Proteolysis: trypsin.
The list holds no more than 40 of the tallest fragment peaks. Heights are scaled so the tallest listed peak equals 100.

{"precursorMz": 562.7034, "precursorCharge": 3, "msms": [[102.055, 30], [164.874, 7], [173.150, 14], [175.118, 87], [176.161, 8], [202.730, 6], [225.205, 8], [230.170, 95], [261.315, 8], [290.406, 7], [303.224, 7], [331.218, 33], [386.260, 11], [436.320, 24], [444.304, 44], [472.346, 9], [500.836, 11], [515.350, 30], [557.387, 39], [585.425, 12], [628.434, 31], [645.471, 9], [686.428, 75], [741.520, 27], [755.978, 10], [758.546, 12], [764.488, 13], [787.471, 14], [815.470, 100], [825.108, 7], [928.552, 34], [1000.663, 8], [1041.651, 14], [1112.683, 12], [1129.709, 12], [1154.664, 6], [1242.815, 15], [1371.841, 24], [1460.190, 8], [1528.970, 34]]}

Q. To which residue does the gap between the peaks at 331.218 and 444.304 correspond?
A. Observed difference: 113.086. Matching residue: leucine or isoleucine (L/I). Residue mass: 113.084.

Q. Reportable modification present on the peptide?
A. Yes. What should be reported: a TMT 6/10/11-plex tag on the N-terminus and a TMT 6/10/11-plex tag on K9.

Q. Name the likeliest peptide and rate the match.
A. (+229.16)-TILEEILIK(+229.16)R
Confidence in the match: confident

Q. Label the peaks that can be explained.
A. 102.06: imm. E, 175.12: y1, 230.17: tag ion, 303.22: a1, 331.22: b1, 436.32: y5++, 444.30: b2, 500.84: y6++, 515.35: y2-NH3, 557.39: b3, 628.43: y3-NH3, 645.47: y3, 686.43: b4, 741.52: y4-NH3, 758.55: y4, 815.47: b5, 928.55: b6, 1000.66: y6, 1041.65: b7, 1112.68: y7-NH3, 1129.71: y7, 1242.82: y8